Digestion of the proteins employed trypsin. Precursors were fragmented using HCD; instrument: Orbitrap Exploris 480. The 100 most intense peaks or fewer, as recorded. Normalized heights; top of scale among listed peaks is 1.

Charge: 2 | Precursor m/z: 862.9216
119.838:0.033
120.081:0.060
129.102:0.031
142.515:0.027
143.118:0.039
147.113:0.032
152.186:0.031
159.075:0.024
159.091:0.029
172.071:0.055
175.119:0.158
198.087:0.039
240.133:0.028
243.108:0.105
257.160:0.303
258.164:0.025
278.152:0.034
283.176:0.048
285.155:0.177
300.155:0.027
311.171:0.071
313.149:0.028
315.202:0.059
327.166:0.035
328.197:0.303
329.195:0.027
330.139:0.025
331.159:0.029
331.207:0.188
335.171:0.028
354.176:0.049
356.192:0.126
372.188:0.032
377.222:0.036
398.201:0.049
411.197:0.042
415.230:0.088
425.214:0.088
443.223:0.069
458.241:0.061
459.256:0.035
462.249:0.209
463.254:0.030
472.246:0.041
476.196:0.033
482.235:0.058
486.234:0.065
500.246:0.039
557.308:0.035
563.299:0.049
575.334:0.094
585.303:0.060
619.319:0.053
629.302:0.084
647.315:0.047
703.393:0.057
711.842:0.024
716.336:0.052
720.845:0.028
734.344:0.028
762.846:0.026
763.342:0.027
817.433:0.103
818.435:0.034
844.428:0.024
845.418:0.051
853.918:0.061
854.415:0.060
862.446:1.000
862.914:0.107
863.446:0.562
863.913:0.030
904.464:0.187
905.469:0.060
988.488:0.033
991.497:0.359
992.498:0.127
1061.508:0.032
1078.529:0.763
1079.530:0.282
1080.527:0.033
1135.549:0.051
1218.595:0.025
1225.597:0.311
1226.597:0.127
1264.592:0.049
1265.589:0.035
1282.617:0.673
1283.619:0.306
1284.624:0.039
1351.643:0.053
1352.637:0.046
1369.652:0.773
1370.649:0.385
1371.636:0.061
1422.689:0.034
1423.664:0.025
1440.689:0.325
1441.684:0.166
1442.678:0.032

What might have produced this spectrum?
GGGLASGFSSSNQIMGVR [high, 99%]

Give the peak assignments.
120.081 is Imm-F | 172.071 is b3 | 175.119 is y1 | 243.108 is internal NQ | 257.160 is y2-NH3 | 258.164 is y2-NH3 isotope | 285.155 is b4 | 328.197 is a5 | 330.139 is internal SNQ | 331.207 is y3 | 356.192 is b5 | 415.230 is a6 | 425.214 is b6-H2O | 443.223 is b6 | 462.249 is y4 | 463.254 is y4 isotope | 482.235 is b7-H2O | 500.246 is b7 | 575.334 is y5 | 619.319 is a8 | 629.302 is b8-H2O | 647.315 is b8 | 703.393 is y6 | 711.842 is y14-H2O++ | 716.336 is b9-H2O | 720.845 is y14++ | 734.344 is b9 | 817.433 is y7 | 818.435 is y7 isotope | 853.918 is precursor-H2O++ | 854.415 is precursor-H2O++ isotope | 904.464 is y8 | 905.469 is y8 isotope | 991.497 is y9 | 992.498 is y9 isotope | 1061.508 is y10-NH3 | 1078.529 is y10 | 1079.530 is y10 isotope | 1080.527 is y10 2nd isotope | 1225.597 is y11 | 1226.597 is y11 isotope | 1282.617 is y12 | 1283.619 is y12 isotope | 1284.624 is y12 2nd isotope | 1351.643 is y13-H2O | 1352.637 is y13-H2O isotope | 1369.652 is y13 | 1370.649 is y13 isotope | 1422.689 is y14-H2O | 1423.664 is y14-NH3 | 1440.689 is y14 | 1441.684 is y14 isotope | 1442.678 is y14 2nd isotope
Apparently also in the isolation window: GTTAIM(+15.99)FC(+57.02)NTANLPAK, charge 2, m/z 863.42; its peaks: 147.113 is y1 | 159.075 is b2 | 315.202 is y3 | 331.159 is b4 | 988.488 is y9 | 1135.549 is y10